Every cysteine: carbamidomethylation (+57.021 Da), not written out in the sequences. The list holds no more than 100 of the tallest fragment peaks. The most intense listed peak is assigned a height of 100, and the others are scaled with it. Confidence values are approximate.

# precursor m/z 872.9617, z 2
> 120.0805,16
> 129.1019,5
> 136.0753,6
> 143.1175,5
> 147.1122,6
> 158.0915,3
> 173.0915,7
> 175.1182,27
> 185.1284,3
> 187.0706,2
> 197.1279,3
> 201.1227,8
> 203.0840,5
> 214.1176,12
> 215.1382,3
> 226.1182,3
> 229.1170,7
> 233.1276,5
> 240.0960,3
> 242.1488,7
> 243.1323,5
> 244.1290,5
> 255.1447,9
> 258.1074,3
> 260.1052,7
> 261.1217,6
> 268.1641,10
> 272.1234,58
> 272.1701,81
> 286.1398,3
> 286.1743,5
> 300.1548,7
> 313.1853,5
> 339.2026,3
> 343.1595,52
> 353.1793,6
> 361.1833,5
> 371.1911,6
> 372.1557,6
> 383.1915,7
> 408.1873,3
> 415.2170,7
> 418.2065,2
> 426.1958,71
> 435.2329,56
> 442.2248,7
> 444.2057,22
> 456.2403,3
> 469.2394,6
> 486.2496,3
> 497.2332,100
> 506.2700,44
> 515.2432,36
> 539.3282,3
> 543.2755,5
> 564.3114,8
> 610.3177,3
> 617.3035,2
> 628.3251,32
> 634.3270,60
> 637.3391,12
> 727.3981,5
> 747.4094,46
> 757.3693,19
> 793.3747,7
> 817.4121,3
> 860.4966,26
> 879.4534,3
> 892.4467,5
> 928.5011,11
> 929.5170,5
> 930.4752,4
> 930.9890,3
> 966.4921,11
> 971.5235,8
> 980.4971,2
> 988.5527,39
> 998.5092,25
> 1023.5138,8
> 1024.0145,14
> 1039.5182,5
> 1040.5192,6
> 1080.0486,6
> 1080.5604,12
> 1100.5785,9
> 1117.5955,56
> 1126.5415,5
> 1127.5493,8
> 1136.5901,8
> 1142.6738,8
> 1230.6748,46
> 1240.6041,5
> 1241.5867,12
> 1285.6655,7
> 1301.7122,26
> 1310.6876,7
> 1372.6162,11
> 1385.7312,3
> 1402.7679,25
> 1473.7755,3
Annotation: 497.2332 is b5-18 | 272.1701 is y2 | 426.1958 is b4-18 | 634.3270 is y5 | 272.1234 is b2 | 435.2329 is y3 | 1117.5955 is y9 | 343.1595 is b3 | 747.4094 is y6 | 1230.6748 is y10 | 506.2700 is y4 | 988.5527 is y8 | 515.2432 is b5 | 628.3251 is b6 | 175.1182 is y1 | 1301.7122 is y11 | 860.4966 is y7 | 1402.7679 is y12 | 998.5092 is b9 | 444.2057 is b4 | 757.3693 is b7 | 268.1641 is internal-LAT-18 | 255.1447 is y2-17 | 971.5235 is y8-17 | 1310.6876 is b12 | 173.0915 is internal-AT | 415.2170 is internal-TALE | 242.1488 is internal-QL | 442.2248 is internal-ALEQ | 136.0753 is imm(Y) | 371.1911 is internal-LEQ | 261.1217 is internal-YP | 353.1793 is internal-LEQ-18 | 244.1290 is a2 | 286.1743 is internal-LAT | 233.1276 is internal-YP-28 | 313.1853 is internal-LQA | 243.1323 is internal-LE | 258.1074 is internal-EQ | 610.3177 is b6-18 | 215.1382 is internal-LE-28 | 185.1284 is internal-LA | 1385.7312 is y12-17 | 158.0915 is y1-17 | 240.0960 is internal-EQ-18 | 418.2065 is y3-17 | 980.4971 is b9-18 | 617.3035 is y5-17
Shortlist:
1. [Carbamyl]-DLATALEQLLQAYPR: 0.99
Mods: carbamylation on the N-terminus
Elemental formula: C77H125N21O25
Precursor error: -3.8 ppm
Protein match: BH3-interacting domain death agonist (BID, P55957)
Taxon: Homo sapiens
Measured neutral mass: 1743.909 Da

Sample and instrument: The biological material was derived from Homo sapiens. Digestion of the proteins employed trypsin. Precursors were fragmented using HCD.